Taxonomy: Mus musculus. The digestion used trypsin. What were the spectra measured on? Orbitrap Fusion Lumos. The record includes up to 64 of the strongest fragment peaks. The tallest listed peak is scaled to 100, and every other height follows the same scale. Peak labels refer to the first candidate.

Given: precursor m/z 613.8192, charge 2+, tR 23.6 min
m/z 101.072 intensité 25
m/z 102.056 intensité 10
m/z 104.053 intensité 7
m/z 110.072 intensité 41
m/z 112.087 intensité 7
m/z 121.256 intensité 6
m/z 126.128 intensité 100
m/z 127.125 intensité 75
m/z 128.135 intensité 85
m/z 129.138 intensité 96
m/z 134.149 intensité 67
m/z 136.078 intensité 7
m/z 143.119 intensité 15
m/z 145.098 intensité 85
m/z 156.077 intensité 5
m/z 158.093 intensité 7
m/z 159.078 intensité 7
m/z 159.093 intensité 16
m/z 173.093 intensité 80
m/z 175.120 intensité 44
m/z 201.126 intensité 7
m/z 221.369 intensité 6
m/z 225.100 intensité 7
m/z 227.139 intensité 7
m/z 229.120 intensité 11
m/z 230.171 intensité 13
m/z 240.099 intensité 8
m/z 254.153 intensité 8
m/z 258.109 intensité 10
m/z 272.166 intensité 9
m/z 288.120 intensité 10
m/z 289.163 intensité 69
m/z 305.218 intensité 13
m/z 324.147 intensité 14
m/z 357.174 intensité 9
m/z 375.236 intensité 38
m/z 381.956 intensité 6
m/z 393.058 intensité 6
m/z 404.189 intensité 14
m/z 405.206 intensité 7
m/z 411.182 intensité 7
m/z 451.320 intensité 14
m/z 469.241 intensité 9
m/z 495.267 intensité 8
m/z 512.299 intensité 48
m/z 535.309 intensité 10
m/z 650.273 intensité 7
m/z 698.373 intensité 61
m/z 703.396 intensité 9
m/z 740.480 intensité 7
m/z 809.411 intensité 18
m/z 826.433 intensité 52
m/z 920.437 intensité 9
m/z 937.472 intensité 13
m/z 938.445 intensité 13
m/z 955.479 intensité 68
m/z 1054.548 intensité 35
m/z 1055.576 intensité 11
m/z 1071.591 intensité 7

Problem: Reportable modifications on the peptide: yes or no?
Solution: No, nothing to report.

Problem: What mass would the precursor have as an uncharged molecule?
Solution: The neutral mass is 1225.624 Da, from (m/z − 1.00728) × 2.

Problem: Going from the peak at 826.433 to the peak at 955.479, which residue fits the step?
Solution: The gap is 129.046, which matches glutamate (E), residue mass 129.043.

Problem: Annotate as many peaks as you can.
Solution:
175.120,y1 +R
375.236,y3 +SL
512.299,y4 +H
698.373,y5 +W
826.433,y6 +Q
955.479,y7 +E
1054.548,y8 +V
173.093,b2 +TA
158.093,y1-NH3
495.267,y4-NH3
809.411,y6-NH3
405.206,y6-NH3²⁺
937.472,y7-H2O
938.445,y7-NH3
469.241,y7-H2O²⁺
254.153,b3-H2O
145.098,a2
201.126,internal SL
225.100,internal HS
229.120,internal VE
240.099,internal EQ-H2O
258.109,internal EQ
324.147,internal WH
411.182,internal WHS
101.072,immonium Q
102.056,immonium E
110.072,immonium H
112.087,immonium R-NH3
159.093,immonium W

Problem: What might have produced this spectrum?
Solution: TAVEQWHSLR (confident)

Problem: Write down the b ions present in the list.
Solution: b2.

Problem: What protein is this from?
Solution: Synaptotagmin-17 (Syt17, Q920M7), residues 445 to 454.

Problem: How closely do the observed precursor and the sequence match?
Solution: Since the calculated m/z is 613.8175, the error works out to +2.8 ppm.

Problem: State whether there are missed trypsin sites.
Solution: Missed cleavages: none.